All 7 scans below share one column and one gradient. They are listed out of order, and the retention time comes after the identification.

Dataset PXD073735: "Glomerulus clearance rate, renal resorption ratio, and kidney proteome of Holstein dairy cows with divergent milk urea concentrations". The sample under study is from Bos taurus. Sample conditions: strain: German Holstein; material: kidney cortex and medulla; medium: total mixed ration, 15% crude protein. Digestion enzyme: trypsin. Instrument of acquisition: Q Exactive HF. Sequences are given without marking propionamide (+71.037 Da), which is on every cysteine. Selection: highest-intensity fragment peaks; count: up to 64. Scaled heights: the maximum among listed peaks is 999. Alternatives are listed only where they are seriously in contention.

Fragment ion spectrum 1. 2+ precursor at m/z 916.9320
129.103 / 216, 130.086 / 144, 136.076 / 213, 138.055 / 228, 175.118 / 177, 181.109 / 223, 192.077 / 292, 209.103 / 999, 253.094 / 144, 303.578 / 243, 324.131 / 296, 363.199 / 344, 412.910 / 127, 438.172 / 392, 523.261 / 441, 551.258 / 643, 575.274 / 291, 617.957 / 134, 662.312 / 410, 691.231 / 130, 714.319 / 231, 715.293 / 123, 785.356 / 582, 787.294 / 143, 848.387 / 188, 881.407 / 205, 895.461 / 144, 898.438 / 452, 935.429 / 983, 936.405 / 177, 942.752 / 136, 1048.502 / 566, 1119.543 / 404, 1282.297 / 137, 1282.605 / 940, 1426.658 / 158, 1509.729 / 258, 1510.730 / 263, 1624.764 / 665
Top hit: AHDGGIYAISWSPDSTR
Probability: 0.99
Close rivals: none
Peaks accounted for: 209.103 -> b2, 935.429 -> y8, 1282.605 -> y11, 1624.764 -> y15, 551.258 -> b6, 785.356 -> b8, 1048.502 -> y9, 898.438 -> b9, 523.261 -> a6, 662.312 -> y6, 1119.543 -> y10, 438.172 -> b5, 363.199 -> y3, 324.131 -> b3, 575.274 -> y5, 1510.730 -> y14 iso1, 1509.729 -> y14, 714.319 -> b7, 181.109 -> a2, 136.076 -> immonium Y, 881.407 -> y16^2, 848.387 -> y7, 175.118 -> y1, 253.094 -> internal HD
RT: 55.5 min

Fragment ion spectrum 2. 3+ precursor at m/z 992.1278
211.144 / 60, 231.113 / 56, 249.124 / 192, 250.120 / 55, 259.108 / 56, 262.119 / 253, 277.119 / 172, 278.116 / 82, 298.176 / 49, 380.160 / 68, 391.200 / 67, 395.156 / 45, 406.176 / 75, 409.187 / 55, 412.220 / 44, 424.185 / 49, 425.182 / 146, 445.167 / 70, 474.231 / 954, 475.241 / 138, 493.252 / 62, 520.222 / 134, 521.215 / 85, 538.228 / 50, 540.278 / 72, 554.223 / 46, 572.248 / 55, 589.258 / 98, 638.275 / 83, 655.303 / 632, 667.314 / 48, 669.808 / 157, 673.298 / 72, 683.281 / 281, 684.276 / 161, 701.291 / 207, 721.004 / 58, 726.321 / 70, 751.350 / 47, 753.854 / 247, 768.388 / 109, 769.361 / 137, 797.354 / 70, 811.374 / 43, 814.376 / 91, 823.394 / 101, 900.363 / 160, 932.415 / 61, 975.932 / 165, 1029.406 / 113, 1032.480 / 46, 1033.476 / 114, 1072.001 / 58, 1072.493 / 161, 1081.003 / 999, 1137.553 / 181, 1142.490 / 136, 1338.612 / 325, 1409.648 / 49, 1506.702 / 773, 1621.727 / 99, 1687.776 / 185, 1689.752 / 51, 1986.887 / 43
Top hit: EFFNYLPLSNQDPAPVLECHDPSDR
Probability: 0.99
Close rivals: none
Peaks accounted for: 1081.003 -> y19^2, 474.231 -> y4, 1506.702 -> y13, 655.303 -> internal PLSNQD, 1338.612 -> y11, 683.281 -> b5-H2O, 262.119 -> internal FN, 753.854 -> y13^2, 701.291 -> b5, 249.124 -> a2, 1137.553 -> y20^2, 277.119 -> b2, 975.932 -> y17^2, 1072.493 -> y19-NH3^2, 900.363 -> y7, 669.808 -> y11^2, 425.182 -> internal FNY, 1142.490 -> y9, 520.222 -> b4-H2O, 1029.406 -> y8, 1621.727 -> y14, 589.258 -> y5, 814.376 -> b6, 278.116 -> internal NY, 406.176 -> b3-H2O, 540.278 -> internal PLSNQ, 673.298 -> a5, 797.354 -> b6-NH3, 726.321 -> y6, 445.167 -> internal SNQD, 391.200 -> internal NYL, 932.415 -> y16^2, 211.144 -> internal LP, 1072.001 -> y19-H2O^2, 259.108 -> b2-H2O, 250.120 -> internal NY-CO, 409.187 -> internal FFN, 572.248 -> internal FFNY, 538.228 -> b4, 298.176 -> internal PLS, 1409.648 -> y12, 424.185 -> b3, 1032.480 -> y18^2, 412.220 -> internal PLSN, 811.374 -> y14^2
RT: 79.1 min

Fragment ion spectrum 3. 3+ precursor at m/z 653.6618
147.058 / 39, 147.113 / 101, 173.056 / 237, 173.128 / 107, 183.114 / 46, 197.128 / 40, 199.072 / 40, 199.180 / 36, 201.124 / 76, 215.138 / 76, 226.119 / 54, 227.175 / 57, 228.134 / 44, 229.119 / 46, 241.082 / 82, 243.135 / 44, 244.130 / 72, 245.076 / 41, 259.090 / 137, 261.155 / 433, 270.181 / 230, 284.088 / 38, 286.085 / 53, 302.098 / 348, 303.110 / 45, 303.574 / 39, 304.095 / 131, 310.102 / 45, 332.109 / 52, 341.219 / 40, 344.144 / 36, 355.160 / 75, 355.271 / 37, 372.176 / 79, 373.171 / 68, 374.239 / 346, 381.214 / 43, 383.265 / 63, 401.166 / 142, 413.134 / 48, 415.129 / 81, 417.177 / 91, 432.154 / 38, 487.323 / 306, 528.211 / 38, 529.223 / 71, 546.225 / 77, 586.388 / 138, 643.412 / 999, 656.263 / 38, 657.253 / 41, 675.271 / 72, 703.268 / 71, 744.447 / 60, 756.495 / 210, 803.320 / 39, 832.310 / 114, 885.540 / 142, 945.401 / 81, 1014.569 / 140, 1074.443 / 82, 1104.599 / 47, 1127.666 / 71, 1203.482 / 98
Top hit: GDEVQCEIEELGVIINK
Probability: 0.99
Close rivals: none
Peaks accounted for: 643.412 -> y6, 261.155 -> y2, 302.098 -> b3, 374.239 -> y3, 487.323 -> y4, 173.056 -> b2, 270.181 -> internal LGV, 756.495 -> y7, 401.166 -> b4, 885.540 -> y8, 586.388 -> y5, 259.090 -> internal EE, 304.095 -> internal CE, 832.310 -> b7, 147.113 -> y1, 1203.482 -> b10, 417.177 -> internal CEI, 241.082 -> internal EE-H2O, 1074.443 -> b9, 945.401 -> b8, 372.176 -> internal EIE, 546.225 -> internal CEIE, 215.138 -> internal EI-CO, 201.124 -> internal EV-CO, 244.130 -> y2-NH3, 675.271 -> a6, 529.223 -> b5, 703.268 -> b6, 1127.666 -> y10, 373.171 -> a4, 383.265 -> internal LGVI, 227.175 -> internal II, 286.085 -> internal CE-H2O, 229.119 -> internal EV, 303.110 -> internal QC, 243.135 -> internal EI, 228.134 -> internal VQ, 245.076 -> internal DE, 341.219 -> internal IIN, 284.088 -> b3-H2O, 432.154 -> internal QCE, 199.180 -> internal II-CO, 344.144 -> internal DEV
RT: 80.4 min

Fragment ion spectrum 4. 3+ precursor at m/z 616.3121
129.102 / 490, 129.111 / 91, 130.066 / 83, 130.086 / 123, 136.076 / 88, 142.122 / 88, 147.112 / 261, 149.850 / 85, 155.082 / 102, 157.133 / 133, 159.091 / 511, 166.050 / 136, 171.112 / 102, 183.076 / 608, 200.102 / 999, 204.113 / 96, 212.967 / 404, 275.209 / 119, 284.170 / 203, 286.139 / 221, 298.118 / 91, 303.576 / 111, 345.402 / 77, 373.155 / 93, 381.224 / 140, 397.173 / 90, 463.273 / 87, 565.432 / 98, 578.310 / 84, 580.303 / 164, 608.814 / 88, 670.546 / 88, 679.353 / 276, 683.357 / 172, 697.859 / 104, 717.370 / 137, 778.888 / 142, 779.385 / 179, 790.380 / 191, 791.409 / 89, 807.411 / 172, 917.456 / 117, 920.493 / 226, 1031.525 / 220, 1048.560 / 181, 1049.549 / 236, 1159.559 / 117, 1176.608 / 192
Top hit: AQVDAWQQLQTFFHK
Probability: 0.99
Close rivals: none
Peaks accounted for: 200.102 -> b2, 183.076 -> b2-NH3, 159.091 -> immonium W, 129.102 -> y1-H2O, 679.353 -> y5, 147.112 -> y1, 920.493 -> y7, 286.139 -> internal VDA, 1031.525 -> y8-NH3, 284.170 -> y2, 1176.608 -> y9, 790.380 -> y6-NH3, 1048.560 -> y8, 807.411 -> y6, 580.303 -> y9-NH3^2, 717.370 -> y11^2, 130.086 -> y1-NH3, 397.173 -> b4-NH3, 578.310 -> y4
RT: 77.7 min

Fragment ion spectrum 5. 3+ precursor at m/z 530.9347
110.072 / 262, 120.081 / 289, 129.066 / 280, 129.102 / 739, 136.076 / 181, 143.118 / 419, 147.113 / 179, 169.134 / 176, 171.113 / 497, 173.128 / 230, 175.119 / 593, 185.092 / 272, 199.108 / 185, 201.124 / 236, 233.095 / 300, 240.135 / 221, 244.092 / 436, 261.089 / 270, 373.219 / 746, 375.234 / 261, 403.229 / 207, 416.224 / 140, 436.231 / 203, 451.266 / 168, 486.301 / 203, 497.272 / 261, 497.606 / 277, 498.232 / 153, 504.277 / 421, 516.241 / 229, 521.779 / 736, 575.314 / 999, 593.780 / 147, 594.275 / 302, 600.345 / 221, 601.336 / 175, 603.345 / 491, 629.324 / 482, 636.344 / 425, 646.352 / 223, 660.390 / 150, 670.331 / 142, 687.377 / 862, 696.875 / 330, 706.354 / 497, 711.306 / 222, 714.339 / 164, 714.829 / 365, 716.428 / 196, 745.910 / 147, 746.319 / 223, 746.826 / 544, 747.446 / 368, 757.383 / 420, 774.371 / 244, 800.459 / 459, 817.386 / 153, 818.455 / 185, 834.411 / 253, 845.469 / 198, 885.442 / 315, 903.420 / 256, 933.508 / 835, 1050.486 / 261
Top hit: ERETLQQMAEVTR
Probability: 0.99
Close rivals: none
Peaks accounted for: 575.314 -> y5, 175.119 -> y1, 706.354 -> y6, 629.324 -> b5, 504.277 -> y4, 757.383 -> b6, 885.442 -> b7, 375.234 -> y3, 834.411 -> y7, 516.241 -> b4, 817.386 -> y7-NH3, 498.232 -> b4-H2O
Apparently also in the isolation window: EMISNIPTR (2+), giving 261.089 -> b2, 373.219 -> y3, 486.301 -> y4, 600.345 -> y5, 687.377 -> y6, 800.459 -> y7
RT: 37.9 min

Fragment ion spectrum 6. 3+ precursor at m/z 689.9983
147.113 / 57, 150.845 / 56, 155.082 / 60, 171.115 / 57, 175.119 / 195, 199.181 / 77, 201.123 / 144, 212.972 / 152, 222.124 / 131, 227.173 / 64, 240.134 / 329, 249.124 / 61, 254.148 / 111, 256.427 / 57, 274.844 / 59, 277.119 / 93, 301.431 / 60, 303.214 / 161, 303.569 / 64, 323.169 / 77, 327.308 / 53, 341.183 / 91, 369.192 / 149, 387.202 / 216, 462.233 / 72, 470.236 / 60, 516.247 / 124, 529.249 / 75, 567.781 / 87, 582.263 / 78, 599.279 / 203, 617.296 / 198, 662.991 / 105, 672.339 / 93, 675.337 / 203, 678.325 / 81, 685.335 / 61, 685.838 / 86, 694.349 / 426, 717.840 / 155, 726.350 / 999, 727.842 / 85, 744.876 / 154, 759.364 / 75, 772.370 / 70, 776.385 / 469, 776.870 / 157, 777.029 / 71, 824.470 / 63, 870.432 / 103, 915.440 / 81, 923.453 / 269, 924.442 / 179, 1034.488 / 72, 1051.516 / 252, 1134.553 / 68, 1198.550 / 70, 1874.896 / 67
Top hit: (pyro)-QKFETPGVM(ox)QFTNEEKR
Probability: 0.99
Close rivals: none
Peaks accounted for: 726.350 -> y12^2, 776.385 -> y6, 694.349 -> y12-CH4SO^2, 240.134 -> b2, 923.453 -> y7, 1051.516 -> y8, 387.202 -> b3, 675.337 -> y5, 599.279 -> b5-H2O, 617.296 -> b5, 175.119 -> y1, 303.214 -> y2, 776.870 -> y13^2, 717.840 -> y12-NH3^2, 744.876 -> y13-CH4SO^2, 369.192 -> b3-H2O, 222.124 -> b2-H2O, 516.247 -> b4, 254.148 -> internal PGV, 870.432 -> b8, 277.119 -> internal FE, 759.364 -> y6-NH3, 1034.488 -> y8-NH3, 462.233 -> y7^2, 1198.550 -> y9, 1134.553 -> y9-CH4SO, 249.124 -> internal FT, 155.082 -> internal PG
RT: 46.0 min

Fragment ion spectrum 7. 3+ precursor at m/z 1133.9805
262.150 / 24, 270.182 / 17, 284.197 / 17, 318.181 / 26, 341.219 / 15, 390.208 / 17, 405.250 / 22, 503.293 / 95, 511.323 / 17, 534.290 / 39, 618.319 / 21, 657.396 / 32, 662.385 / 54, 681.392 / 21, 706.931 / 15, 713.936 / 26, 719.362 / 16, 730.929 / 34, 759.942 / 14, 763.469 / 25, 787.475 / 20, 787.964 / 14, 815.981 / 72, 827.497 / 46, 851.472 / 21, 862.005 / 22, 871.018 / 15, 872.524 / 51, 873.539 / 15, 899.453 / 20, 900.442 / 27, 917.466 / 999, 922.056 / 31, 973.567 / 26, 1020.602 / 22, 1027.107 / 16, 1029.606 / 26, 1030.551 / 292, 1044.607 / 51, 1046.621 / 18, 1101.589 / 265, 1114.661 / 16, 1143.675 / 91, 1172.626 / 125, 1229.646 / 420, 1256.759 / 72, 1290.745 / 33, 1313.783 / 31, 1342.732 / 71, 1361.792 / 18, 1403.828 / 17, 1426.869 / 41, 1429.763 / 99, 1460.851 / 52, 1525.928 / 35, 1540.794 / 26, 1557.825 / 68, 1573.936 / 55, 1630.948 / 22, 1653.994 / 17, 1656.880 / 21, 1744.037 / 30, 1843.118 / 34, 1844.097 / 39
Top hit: GIFPPPLEKPTLAVIGLVQSLGAAIPTTDLQSR
Probability: 0.99
Close rivals: none
Peaks accounted for: 917.466 -> y8, 1229.646 -> y12, 1030.551 -> y9, 1101.589 -> y10, 1172.626 -> y11, 1429.763 -> y14, 503.293 -> y4, 815.981 -> b16^2, 1342.732 -> y13, 1557.825 -> y15, 1573.936 -> b15, 662.385 -> internal PPPLEK, 1460.851 -> b14, 872.524 -> b17^2, 534.290 -> internal PPPLE, 730.929 -> b14^2, 1843.118 -> b18, 1290.745 -> b12, 922.056 -> b18^2, 1744.037 -> b17, 900.442 -> y8-NH3, 1029.606 -> b20^2, 318.181 -> b3, 1540.794 -> y15-NH3, 262.150 -> y2, 1020.602 -> b20-H2O^2, 405.250 -> internal PPPL, 1630.948 -> b16, 681.392 -> b13^2, 851.472 -> b8, 618.319 -> y5, 1656.880 -> y16, 787.475 -> b15^2, 899.453 -> y8-H2O, 1361.792 -> b13, 284.197 -> internal LAV, 270.182 -> internal VIG, 390.208 -> y3, 719.362 -> y6, 1114.661 -> b22^2, 341.219 -> internal LVQ
RT: 87.6 min